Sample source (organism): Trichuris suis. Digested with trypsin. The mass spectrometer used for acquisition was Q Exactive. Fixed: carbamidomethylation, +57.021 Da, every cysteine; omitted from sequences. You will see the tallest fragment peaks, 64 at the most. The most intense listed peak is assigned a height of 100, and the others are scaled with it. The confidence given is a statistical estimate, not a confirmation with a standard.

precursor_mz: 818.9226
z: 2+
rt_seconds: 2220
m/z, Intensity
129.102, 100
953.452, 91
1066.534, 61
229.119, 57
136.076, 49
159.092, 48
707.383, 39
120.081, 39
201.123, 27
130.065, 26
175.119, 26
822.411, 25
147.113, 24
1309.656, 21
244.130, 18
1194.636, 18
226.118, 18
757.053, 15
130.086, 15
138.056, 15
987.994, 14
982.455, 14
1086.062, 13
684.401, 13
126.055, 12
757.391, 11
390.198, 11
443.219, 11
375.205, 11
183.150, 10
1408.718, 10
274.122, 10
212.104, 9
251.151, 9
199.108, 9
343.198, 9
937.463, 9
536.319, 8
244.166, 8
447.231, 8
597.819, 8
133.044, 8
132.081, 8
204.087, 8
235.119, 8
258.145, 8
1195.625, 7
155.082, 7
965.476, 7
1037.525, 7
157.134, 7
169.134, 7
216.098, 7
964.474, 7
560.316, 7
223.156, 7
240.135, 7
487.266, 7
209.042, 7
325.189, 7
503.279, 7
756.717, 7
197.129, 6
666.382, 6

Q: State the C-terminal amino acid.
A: R, arginine.

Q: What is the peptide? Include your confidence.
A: VEVDKIMDFINSAR
Chance of being right: 0.99

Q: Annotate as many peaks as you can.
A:
ion	m/z
y1 +R	175.119
y4 +NSA	447.231
y5 +I	560.316
y6 +F	707.383
y7 +D	822.411
y8 +M	953.452
y9 +I	1066.534
y10 +K	1194.636
y10(2+)	597.819
y11 +D	1309.656
y12 +V	1408.718
b2 +VE	229.119
b4 +VD	443.219
b6-H2O	666.382
a2	201.123
internal DK	244.130
internal VDK	343.198
internal FIN	375.205
Imm-F	120.081

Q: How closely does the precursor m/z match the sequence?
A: Error +1.0 ppm vs. calculated m/z 818.9218.

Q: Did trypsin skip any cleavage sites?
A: Yes, 1: after K5.